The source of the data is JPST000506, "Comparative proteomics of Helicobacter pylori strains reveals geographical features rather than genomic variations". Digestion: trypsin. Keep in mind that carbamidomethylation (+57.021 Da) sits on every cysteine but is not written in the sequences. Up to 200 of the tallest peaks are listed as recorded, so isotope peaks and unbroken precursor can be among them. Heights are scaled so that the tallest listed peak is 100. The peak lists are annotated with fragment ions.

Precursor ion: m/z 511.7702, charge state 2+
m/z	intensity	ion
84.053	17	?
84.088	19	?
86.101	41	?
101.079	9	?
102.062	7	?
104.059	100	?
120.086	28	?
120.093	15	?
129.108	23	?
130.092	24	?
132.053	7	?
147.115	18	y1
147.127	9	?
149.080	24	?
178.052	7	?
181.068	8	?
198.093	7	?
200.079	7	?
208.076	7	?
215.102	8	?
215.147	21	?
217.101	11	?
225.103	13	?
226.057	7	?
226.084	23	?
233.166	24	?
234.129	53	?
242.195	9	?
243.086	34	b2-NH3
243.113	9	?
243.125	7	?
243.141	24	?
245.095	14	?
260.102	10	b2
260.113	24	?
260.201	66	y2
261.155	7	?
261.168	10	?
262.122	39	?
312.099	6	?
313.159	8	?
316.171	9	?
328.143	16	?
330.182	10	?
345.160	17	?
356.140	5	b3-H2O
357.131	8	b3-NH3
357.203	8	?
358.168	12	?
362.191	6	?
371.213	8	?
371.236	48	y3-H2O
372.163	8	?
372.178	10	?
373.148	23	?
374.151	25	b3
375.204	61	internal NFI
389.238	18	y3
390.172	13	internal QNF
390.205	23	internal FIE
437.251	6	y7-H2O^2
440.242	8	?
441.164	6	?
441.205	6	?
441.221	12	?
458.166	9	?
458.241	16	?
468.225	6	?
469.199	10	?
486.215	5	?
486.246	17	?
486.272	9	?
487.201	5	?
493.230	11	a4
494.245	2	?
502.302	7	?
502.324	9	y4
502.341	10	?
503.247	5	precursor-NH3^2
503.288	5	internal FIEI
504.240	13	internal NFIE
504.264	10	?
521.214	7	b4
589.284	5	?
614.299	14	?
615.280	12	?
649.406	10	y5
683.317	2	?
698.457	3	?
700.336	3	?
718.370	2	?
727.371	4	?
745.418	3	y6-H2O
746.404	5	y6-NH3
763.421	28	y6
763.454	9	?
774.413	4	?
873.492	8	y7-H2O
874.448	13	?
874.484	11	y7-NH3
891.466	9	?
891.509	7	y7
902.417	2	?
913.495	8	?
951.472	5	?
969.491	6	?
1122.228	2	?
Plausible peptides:
- MQNFIEIK 99%
Monoisotopic mass: 1021.5267 Da
Precursor error: -0.8 ppm
Bonds covered: 7 of 7
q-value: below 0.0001
Precursor neutral mass: 1021.526 Da
Order not fixed by the main ion series: none